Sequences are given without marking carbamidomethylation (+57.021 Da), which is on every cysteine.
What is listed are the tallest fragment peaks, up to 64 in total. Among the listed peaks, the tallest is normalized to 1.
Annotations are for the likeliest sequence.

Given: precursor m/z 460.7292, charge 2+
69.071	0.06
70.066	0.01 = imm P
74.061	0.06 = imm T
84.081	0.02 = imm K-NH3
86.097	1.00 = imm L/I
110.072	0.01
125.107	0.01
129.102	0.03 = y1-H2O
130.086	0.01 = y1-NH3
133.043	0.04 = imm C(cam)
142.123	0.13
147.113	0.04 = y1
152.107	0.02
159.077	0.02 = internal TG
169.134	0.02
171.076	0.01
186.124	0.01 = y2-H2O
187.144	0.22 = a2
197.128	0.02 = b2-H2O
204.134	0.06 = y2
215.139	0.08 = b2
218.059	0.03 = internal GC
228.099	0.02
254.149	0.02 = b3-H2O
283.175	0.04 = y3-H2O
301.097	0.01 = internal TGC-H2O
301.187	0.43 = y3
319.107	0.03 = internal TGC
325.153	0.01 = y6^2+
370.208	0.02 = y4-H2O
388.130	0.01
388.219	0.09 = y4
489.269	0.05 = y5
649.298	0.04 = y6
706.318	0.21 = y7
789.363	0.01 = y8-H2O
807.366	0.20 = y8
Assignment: ITGCTSPGK - 99%
Elemental formula: C37H65N11O14S
Theoretical neutral mass: 919.4433 Da
Error: +0.6 ppm
Matched intensity: 90%
Backbone bonds with an ion: 8 of 8
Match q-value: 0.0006
Protein: T-complex protein 1 subunit delta (Cct4, P80315)
Position in protein: 376-384
Species: Mus musculus

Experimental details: Biological source: Mus musculus. Experimental condition: material: testis; genotype: wild type; extract: PDCD5 immunoprecipitate. Peptides were produced with trypsin as the protease. The spectra were recorded on Q Exactive Plus. Multiply charged fragments may be listed at their singly charged m/z, since the data were charge-deconvoluted.